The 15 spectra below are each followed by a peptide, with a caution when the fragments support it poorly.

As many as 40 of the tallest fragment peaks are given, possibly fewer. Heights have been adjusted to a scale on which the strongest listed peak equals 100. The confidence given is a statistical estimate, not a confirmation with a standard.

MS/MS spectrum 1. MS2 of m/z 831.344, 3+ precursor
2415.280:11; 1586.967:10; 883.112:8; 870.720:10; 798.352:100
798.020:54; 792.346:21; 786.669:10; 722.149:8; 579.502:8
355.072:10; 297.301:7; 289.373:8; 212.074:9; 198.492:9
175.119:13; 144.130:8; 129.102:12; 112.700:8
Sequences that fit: unidentified
Measured neutral mass: 2491.010 Da

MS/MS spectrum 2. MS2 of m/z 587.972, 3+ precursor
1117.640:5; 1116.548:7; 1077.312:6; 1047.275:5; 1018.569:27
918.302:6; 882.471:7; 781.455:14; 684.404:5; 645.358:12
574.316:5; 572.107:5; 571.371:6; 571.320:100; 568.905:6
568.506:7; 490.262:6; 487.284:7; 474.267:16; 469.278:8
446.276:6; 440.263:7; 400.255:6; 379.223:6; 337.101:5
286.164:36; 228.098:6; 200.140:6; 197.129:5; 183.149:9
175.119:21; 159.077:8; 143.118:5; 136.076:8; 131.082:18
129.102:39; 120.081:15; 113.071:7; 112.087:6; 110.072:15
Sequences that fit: no peptide assigned
Measured neutral mass: 1760.894 Da

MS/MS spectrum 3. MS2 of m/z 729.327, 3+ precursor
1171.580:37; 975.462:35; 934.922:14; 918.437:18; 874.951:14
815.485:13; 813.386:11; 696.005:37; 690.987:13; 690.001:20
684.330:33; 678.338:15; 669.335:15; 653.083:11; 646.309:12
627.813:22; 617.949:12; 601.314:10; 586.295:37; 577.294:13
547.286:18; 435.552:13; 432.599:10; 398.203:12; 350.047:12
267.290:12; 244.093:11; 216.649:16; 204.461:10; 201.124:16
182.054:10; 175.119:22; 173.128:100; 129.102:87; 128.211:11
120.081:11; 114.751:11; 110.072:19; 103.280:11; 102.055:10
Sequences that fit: none found
Measured neutral mass: 2184.959 Da

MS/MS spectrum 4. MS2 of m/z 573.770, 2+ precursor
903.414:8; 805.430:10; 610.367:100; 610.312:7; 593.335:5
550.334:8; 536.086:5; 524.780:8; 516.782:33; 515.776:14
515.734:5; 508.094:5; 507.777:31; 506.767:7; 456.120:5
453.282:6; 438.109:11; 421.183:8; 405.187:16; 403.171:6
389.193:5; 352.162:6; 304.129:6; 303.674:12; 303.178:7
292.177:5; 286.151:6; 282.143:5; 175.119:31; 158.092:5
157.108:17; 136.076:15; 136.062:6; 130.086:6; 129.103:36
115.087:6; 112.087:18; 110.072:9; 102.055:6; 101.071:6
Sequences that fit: no peptide assigned
Measured neutral mass: 1145.525 Da

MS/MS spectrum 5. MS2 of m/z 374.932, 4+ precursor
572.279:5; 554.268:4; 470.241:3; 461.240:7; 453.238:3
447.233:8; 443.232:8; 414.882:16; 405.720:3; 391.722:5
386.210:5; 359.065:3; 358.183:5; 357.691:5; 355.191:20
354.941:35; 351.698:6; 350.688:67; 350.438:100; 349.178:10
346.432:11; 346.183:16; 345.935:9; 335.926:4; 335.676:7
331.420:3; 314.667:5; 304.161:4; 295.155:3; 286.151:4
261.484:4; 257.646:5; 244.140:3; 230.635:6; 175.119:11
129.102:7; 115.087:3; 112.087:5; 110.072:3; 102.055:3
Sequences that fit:
  RSNRNS(ph)IERER: 0.98
Calculated monoisotopic mass: 1495.7005 Da | Bond coverage: 9 of 10 | Protein: Arginine/serine-rich protein PNISR (PNISR, Q8TF01) | Measured neutral mass: 1495.699 Da
Peak identities: parent-H3PO4⁴⁺ (350.44), parent-H3PO4⁴⁺ M+1 (350.69), y1 (175.12), b6-H3PO4²⁺ (349.18), y3-NH3 (443.23), y3²⁺ (230.64), y5²⁺ (351.70), immonium R-NH3 (112.09), y6-H3PO4²⁺ (386.21), y4-NH3 (572.28), b5²⁺ (314.67), b3 (358.18), b4²⁺ (257.65), y2-H2O (286.15), y2 (304.16), b7-H3PO4²⁺ (405.72), b2 (244.14), y4²⁺ (295.16), b8-H3PO4²⁺ (470.24), immonium E (102.06)

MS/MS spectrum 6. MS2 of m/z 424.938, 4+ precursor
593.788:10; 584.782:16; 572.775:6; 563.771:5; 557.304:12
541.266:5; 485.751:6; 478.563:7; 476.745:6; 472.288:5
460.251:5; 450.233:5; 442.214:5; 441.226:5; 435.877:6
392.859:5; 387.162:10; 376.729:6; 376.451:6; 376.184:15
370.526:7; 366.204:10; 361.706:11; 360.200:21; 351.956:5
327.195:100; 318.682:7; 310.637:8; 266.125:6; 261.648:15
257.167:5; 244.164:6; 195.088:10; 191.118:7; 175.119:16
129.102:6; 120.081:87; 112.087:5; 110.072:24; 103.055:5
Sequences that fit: not identified
Measured neutral mass: 1695.723 Da

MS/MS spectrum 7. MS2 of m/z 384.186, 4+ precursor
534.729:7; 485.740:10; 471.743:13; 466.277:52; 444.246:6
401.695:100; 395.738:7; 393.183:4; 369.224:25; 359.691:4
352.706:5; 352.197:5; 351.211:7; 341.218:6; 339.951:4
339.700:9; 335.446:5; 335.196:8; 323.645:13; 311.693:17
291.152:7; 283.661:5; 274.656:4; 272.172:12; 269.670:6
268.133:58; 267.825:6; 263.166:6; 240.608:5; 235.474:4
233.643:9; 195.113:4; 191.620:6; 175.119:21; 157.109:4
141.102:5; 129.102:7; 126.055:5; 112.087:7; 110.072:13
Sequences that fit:
  RRRS(ph)PS(ph)PAPPPR: 0.99
Calculated monoisotopic mass: 1532.7127 Da | Bond coverage: 5 of 11 | Protein: Serine/arginine repetitive matrix protein 1 (SRRM1, Q8IYB3) | Measured neutral mass: 1532.715 Da
Peak identities: b6-H3PO4²⁺ (401.70), y4 (466.28), y3 (369.22), y1 (175.12), y2 (272.17), b8-H3PO4²⁺ (485.74), y4²⁺ (233.64), immonium R-NH3 (112.09), y3-H2O (351.21), b8²⁺ (534.73), b4-H3PO4²⁺ (269.67), y3-NH3 (352.20), b2²⁺ (157.11), int. PP (195.11), parent-H3PO4⁴⁺ (359.69)

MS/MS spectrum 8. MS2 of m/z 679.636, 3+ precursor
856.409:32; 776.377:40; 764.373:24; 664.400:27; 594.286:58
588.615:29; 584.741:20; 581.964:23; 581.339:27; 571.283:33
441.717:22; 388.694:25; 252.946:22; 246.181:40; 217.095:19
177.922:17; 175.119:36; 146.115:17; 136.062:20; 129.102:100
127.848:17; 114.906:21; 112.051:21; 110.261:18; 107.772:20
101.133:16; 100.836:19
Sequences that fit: unassigned
Measured neutral mass: 2035.886 Da

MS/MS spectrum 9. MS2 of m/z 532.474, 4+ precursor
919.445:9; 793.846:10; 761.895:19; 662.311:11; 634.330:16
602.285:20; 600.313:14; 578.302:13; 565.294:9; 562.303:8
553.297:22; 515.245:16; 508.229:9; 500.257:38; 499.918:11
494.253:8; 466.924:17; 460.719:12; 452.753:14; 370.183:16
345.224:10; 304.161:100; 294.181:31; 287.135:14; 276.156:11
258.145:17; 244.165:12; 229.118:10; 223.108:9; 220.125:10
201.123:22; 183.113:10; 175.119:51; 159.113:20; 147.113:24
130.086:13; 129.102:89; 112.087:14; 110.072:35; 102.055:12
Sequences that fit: unknown
Measured neutral mass: 2125.867 Da

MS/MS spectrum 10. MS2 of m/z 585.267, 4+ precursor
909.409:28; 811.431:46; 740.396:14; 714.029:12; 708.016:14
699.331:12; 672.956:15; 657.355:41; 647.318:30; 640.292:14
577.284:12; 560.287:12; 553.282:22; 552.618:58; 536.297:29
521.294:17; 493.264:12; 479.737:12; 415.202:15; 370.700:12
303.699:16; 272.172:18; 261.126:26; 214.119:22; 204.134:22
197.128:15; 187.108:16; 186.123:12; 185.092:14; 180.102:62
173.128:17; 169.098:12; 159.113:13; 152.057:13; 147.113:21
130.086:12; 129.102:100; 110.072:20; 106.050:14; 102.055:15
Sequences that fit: unknown
Measured neutral mass: 2337.039 Da

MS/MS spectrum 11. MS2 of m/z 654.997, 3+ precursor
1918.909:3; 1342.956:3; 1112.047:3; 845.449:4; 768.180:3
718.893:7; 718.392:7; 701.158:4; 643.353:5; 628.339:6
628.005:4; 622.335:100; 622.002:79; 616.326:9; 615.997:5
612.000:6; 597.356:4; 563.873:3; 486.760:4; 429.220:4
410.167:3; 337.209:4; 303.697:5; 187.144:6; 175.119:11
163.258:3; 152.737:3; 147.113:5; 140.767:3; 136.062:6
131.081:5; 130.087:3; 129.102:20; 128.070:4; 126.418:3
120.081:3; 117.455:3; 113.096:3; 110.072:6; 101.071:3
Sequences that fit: none found
Measured neutral mass: 1961.969 Da

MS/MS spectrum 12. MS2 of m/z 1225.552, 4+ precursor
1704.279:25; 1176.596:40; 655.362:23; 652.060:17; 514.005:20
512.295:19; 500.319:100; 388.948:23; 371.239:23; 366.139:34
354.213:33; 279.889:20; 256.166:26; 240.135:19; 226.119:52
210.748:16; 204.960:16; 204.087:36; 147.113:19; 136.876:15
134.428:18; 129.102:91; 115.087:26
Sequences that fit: no peptide assigned
Measured neutral mass: 4898.179 Da

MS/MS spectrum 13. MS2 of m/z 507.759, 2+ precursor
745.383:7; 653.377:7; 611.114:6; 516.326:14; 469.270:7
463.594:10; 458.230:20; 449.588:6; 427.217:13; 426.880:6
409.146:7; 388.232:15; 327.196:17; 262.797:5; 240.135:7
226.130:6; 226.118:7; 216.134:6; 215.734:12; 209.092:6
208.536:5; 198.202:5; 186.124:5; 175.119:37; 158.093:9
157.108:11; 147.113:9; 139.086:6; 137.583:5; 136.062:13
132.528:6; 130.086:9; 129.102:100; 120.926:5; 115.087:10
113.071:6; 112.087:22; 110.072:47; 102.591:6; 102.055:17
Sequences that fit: unidentified
Measured neutral mass: 1013.503 Da

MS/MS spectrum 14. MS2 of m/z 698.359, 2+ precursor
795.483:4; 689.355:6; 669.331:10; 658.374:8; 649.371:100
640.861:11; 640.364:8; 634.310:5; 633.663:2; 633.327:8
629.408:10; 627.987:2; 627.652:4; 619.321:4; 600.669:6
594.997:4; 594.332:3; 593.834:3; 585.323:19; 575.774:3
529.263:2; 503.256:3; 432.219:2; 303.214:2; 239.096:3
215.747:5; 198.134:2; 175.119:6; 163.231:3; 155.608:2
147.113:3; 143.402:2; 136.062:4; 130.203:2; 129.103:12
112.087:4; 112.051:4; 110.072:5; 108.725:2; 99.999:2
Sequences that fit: unknown
Measured neutral mass: 1394.703 Da

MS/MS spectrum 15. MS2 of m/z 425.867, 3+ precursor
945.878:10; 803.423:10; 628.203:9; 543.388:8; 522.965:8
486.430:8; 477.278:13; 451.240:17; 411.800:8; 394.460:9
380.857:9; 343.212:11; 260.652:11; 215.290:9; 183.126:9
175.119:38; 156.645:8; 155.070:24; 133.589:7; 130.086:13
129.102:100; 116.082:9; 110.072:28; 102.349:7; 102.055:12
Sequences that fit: no confident match
Measured neutral mass: 1274.579 Da

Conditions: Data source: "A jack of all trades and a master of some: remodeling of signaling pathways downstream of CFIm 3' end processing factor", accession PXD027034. The sample was prepared from Homo sapiens. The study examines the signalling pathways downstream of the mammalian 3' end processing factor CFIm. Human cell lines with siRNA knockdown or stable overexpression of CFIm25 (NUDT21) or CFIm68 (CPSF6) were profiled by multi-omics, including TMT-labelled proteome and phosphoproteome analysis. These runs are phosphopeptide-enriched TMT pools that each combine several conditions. The instrument was Q Exactive HF.